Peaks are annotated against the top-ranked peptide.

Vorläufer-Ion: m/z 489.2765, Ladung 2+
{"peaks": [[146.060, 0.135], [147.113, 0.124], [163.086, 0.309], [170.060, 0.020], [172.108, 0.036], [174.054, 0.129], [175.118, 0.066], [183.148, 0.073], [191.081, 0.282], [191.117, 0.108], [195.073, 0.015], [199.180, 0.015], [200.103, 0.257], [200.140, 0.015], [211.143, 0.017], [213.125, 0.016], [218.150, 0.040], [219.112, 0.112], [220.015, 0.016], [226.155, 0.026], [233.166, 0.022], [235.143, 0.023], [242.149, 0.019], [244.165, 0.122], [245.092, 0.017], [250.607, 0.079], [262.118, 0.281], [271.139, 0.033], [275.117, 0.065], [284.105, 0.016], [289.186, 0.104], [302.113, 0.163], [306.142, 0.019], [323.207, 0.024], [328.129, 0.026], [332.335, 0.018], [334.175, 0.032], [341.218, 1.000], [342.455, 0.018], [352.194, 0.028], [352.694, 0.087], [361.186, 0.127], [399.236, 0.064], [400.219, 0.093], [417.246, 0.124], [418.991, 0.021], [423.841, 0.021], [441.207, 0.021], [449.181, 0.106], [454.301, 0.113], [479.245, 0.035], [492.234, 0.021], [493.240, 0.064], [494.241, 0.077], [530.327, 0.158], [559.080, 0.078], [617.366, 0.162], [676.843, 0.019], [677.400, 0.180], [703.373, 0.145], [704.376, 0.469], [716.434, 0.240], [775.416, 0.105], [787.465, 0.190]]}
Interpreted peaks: 147.113: y1, 163.086: a1, 183.148: int. LP-CO, 191.081: b1, 211.143: int. LP, 226.155: y2-H2O, 244.165: y2, 262.118: b2, 323.207: y3-H2O, 334.175: int. AVY, 341.218: y3, 361.186: b3, 454.301: y4, 617.366: y5, 716.434: y6, 787.465: y7
Leading candidate: [Carbamyl]-FAVYLPPK 99%
Modifications: carbamylation on the N-terminus
Intensity explained: 47%
Bonds covered: 7 of 7
Species: Homo sapiens
Measured neutral mass: 976.538 Da
Order not shown by the fragments: none

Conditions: In terms of species, the sample is from Homo sapiens. Conditions of this sample: strain: NB4; material: cells; medium: RPMI-1640; method: label-free nanoLC-MS/MS, Q Exactive, Top10 HCD. The protease used was trypsin. Fragmentation by HCD.